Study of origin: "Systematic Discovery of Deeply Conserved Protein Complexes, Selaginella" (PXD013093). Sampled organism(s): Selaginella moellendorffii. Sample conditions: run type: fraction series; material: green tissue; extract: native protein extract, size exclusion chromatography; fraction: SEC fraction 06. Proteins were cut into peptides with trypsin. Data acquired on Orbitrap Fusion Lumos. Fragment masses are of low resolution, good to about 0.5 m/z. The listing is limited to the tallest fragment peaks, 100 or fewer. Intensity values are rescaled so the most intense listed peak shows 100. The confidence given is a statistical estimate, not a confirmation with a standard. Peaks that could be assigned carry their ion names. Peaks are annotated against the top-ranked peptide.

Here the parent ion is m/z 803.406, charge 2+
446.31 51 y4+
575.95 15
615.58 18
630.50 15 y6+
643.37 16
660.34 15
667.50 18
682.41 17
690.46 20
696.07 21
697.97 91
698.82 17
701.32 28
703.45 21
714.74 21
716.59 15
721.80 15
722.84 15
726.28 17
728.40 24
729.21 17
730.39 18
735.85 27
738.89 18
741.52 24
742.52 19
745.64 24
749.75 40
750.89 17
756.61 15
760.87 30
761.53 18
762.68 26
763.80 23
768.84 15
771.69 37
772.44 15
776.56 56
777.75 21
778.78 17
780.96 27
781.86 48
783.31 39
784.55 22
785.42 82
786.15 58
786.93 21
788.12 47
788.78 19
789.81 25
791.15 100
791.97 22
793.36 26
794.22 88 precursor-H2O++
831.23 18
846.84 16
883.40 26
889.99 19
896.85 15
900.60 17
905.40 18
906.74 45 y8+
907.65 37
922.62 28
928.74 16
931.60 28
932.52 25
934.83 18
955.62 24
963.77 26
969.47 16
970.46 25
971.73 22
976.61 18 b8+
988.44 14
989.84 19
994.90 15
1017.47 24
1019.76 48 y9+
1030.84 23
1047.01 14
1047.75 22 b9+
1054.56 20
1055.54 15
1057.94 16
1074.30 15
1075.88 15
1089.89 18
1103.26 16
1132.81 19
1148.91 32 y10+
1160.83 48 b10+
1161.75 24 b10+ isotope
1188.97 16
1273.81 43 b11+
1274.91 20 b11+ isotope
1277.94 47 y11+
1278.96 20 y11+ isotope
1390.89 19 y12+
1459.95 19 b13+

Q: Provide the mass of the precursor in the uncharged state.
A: The value is 1604.797 Da, the product of (m/z − 1.00728) and 2.

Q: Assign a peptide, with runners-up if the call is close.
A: SQIEELEM(ox)ALLDAK (firm, 99%)

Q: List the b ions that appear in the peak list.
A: b8, b9, b10, b11 and b13.

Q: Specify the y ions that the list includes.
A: y4, y6, y8, y9, y10, y11 and y12.